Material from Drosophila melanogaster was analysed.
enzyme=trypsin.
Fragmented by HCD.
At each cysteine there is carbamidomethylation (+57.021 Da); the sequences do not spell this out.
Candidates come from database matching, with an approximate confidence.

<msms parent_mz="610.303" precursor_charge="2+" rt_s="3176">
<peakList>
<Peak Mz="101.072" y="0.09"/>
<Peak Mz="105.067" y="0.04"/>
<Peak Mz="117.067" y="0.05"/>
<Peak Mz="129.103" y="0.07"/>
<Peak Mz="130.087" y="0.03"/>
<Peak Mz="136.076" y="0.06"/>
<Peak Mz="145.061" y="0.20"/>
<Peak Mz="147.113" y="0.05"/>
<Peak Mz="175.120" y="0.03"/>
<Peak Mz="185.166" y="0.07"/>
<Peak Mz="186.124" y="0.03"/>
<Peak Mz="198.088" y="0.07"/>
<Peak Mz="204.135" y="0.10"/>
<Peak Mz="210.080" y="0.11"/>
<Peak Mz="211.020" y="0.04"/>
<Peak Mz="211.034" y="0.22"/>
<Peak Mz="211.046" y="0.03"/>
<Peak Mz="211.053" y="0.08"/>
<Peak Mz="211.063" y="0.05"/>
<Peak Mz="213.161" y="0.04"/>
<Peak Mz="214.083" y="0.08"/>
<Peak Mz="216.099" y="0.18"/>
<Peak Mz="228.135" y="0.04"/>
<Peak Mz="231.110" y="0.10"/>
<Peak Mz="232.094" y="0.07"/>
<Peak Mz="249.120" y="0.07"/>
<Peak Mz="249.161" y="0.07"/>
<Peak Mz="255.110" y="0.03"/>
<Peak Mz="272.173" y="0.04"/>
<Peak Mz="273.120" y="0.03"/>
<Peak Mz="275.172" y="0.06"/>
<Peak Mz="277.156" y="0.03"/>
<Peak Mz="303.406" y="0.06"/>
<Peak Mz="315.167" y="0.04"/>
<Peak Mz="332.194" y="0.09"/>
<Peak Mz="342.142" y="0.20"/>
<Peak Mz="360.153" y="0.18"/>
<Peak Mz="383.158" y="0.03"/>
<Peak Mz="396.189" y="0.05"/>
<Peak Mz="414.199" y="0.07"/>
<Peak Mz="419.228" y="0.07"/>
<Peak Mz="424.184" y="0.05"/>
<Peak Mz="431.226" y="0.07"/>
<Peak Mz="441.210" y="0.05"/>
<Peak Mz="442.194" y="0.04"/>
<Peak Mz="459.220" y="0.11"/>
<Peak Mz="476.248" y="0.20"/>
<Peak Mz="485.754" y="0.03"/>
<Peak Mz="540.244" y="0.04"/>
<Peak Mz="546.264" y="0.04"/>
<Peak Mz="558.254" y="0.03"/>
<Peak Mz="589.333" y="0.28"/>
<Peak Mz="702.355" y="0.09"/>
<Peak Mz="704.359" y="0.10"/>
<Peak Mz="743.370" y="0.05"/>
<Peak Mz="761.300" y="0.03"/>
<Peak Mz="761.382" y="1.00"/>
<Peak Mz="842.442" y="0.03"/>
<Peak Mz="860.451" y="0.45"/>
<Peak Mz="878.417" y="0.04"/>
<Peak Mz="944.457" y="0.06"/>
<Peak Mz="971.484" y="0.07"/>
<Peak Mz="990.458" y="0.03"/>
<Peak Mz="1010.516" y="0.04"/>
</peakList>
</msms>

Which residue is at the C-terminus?
Lysine (K).

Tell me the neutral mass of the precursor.
The expression (m/z − 1.00728) × 2 evaluates to 1218.591 Da.

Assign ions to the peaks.
101.072 -> immonium Q | 117.067 -> a2 | 129.103 -> y1-H2O | 130.087 -> y1-NH3 | 145.061 -> b2 | 147.113 -> y1 | 186.124 -> y2-H2O | 198.088 -> int(SQ-H2O) | 204.135 -> y2 | 214.083 -> b3-H2O | 216.099 -> int(SQ) | 228.135 -> int(QV) | 232.094 -> b3 | 255.110 -> int(GSQ-H2O) | 273.120 -> int(GSQ) | 275.172 -> y3 | 315.167 -> y4-NH3 | 332.194 -> y4 | 342.142 -> b4-H2O | 360.153 -> b4 | 419.228 -> y5 | 431.226 -> a5 | 441.210 -> b5-H2O | 442.194 -> b5-NH3 | 459.220 -> b5 | 476.248 -> y6 | 485.754 -> y11-H2O++ | 589.333 -> y7 | 704.359 -> y8 | 743.370 -> y9-H2O | 761.382 -> y9 | 842.442 -> y10-H2O | 860.451 -> y10 | 971.484 -> y11-NH3

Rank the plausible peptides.
SGSQVGDLGSGAGK
Confidence in the match: high, 99%

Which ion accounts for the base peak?
That's y9 at m/z 761.382, in other words the last 9 residues (GDLGSGAGK), charge 1+.

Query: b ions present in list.
b2, b3, b4 and b5.